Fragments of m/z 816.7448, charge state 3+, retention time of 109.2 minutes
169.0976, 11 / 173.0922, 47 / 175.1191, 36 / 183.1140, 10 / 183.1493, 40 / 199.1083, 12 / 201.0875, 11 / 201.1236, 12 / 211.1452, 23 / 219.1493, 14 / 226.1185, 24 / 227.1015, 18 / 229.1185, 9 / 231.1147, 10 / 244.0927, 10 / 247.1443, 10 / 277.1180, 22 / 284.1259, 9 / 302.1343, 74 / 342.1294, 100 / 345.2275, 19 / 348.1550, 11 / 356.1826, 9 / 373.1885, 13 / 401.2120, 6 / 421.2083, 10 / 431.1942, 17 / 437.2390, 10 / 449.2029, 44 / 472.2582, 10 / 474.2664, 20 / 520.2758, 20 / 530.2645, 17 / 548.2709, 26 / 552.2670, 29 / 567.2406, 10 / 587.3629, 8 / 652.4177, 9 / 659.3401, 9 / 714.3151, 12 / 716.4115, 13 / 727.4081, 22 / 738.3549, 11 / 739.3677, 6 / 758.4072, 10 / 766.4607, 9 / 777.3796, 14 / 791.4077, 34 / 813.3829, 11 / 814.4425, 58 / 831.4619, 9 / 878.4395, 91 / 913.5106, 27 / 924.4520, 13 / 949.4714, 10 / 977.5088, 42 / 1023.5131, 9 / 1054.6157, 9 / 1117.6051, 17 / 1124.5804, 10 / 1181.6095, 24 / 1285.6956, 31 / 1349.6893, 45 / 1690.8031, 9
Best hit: TAEFVPLPEDPAGFVSGM(+15.99)IEGLR (99%)
Theoretical neutral mass: 2447.2043 Da; Precursor error: +3.4 ppm; Share of listed intensity explained: 82%; Backbone bonds with an ion: 13 of 22; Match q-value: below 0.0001; Measured neutral mass: 2447.213 Da
Identified fragments: internal PA = 169.0976, b2 = 173.0922, y1 = 175.1191, internal PL-CO = 183.1493, internal PE-CO = 199.1083, internal AE = 201.0875, internal PL = 211.1452, internal FV-CO = 219.1493, internal PAG = 226.1185, internal PE = 227.1015, internal FV = 247.1443, internal EF = 277.1180, b3-H2O = 284.1259, b3 = 302.1343, internal PED = 342.1294, y3 = 345.2275, internal AEF = 348.1550, internal PAGF = 373.1885, a4 = 421.2083, b4-H2O = 431.1942, internal PLPE = 437.2390, b4 = 449.2029, internal PAGFV = 472.2582, y4 = 474.2664, a5 = 520.2758, b5-H2O = 530.2645, b5 = 548.2709, internal PLPED = 552.2670, internal PEDPAG = 567.2406, y7-CH4SO = 727.4081, b7 = 758.4072, y7 = 791.4077, y8-CH4SO = 814.4425, y8 = 878.4395, y9-CH4SO = 913.5106, y9 = 977.5088, y11-CH4SO = 1117.6051, y10 = 1124.5804, y13-CH4SO = 1285.6956, y13 = 1349.6893, y16 = 1690.8031

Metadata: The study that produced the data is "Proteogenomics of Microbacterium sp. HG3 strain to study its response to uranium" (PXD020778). The sample originates from Microbacterium sp. Digestion protease: trypsin. What were the spectra measured on? Q Exactive HF.